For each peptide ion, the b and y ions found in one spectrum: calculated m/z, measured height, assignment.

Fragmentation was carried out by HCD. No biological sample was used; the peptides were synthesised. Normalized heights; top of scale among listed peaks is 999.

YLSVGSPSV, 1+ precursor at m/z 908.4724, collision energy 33
118.09 4 y1
205.12 106 y2
277.15 230 b2
302.17 999 y3
364.19 187 b3
389.20 130 y4
446.22 24 y5
463.26 4 b4
520.28 15 b5
545.29 26 y6
607.31 17 b6
632.33 20 y7
704.36 3 b7
745.41 3 y8
791.39 3 b8

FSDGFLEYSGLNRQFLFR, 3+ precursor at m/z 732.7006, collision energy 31
175.12 190 y1
235.11 333 b2
322.19 25 y2
350.13 89 b3
407.16 152 b4
490.77 18 y7++
547.32 98 y8++
554.22 49 b5
575.83 83 y9++
619.34 150 y10++
667.31 20 b6
700.88 557 y11++
710.40 27 y5
765.40 733 y12++
821.94 999 y13++
895.47 291 y14++
923.98 650 y15++
981.50 792 y16++
1025.01 521 y17++

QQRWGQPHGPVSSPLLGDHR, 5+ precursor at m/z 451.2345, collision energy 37
156.59 26 y2++
175.12 241 y1
214.11 11 y3++
242.62 34 y4++
269.82 30 y7+++
299.16 43 y5++
312.18 999 y2
328.67 23 b5++
355.70 16 y6++
392.70 11 b6++
404.23 57 y7++
413.23 22 b3
424.55 8 b11+++
427.20 34 y3
441.22 13 b7++
447.74 9 y8++
484.23 390 y4
509.75 51 b8++
538.26 138 b9++
586.79 30 b10++
597.31 366 y5
599.30 21 b4
636.32 78 b11++
656.33 78 b5
679.84 33 b12++
710.39 96 y6
723.36 20 b13++
784.38 110 b6
807.45 32 y7
881.44 10 b7
894.48 10 y8
1018.50 41 b8
1075.52 17 b9

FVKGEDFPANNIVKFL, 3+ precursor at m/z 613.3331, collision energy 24
132.10 273 y1
247.14 121 b2
279.17 594 y2
310.21 30 y5++
338.67 43 b6++
367.23 27 y6++
375.24 97 b3
407.27 648 y3
412.20 116 b7++
424.26 112 y7++
432.26 11 b4
460.73 302 b8++
496.25 150 b9++
506.33 994 y4
508.30 743 y9++
553.27 136 b10++
561.30 60 b5
581.83 32 y10++
610.29 393 b11++
619.42 245 y5
666.83 209 b12++
676.33 334 b6
716.37 80 b13++
733.46 239 y6
780.41 71 b14++
796.43 58 y14++
823.40 999 b7
847.50 280 y7
853.95 103 b15++
918.54 124 y8
991.49 146 b9
1015.59 87 y9
1105.53 45 b10
1219.57 72 b11
1332.66 27 b12
1431.73 35 b13

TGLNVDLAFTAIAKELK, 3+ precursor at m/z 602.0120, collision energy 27
147.11 46 y1
159.08 222 b2
260.20 138 y2
272.16 174 b3
294.69 4 y5++
351.23 19 y6++
386.20 105 b4
386.75 22 y7++
389.24 27 y3
437.27 49 y8++
485.27 85 b5
510.81 70 y9++
517.33 37 y4
546.33 117 y10++
588.37 94 y5
600.30 25 b6
602.87 146 y11++
660.38 709 y12++
701.46 87 y6
709.92 466 y13++
713.38 22 b7
766.94 999 y14++
772.49 92 y7
772.92 56 b15++
784.42 43 b8
823.48 276 y15++
829.46 13 b16++
851.99 229 y16++
873.54 109 y8
931.49 18 b9
1020.61 84 y9
1032.54 5 b10
1091.65 61 y10
1103.57 6 b11
1204.73 15 y11
1216.66 3 b12
1319.76 30 y12
1418.83 2 y13

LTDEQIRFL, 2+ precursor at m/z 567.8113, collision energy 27
132.10 20 y1
215.14 311 b2
279.17 100 y2
330.17 61 b3
338.71 9 y5++
403.23 6 y6++
428.73 46 b7++
435.27 283 y3
459.21 52 b4
460.75 18 y7++
502.26 56 b8++
511.27 80 y8++
548.36 231 y4
587.27 74 b5
676.41 234 y5
700.35 28 b6
805.46 218 y6
856.45 123 b7
920.48 999 y7
1003.52 68 b8
1021.53 378 y8

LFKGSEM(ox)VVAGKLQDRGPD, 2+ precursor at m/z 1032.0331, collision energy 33
231.10 65 y2
261.16 99 b2
444.22 448 y4
446.28 143 b4
533.31 86 b5
559.25 125 y5
662.35 104 b6
687.31 165 y6
800.39 232 y7
837.91 207 y16++
888.48 95 b16++
901.96 414 y17++
908.45 159 b8
928.48 96 y8
975.49 134 y18++
985.51 542 y9
1056.54 999 y10
1155.61 619 y11
1254.68 313 y12
1674.81 76 y16

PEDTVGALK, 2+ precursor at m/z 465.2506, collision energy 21
147.11 423 y1
227.10 601 b2
244.17 137 y5++
260.20 186 y2
342.13 147 b3
388.26 107 y4
588.37 113 y6
670.30 186 b7
703.40 999 y7
783.39 111 b8
832.44 627 y8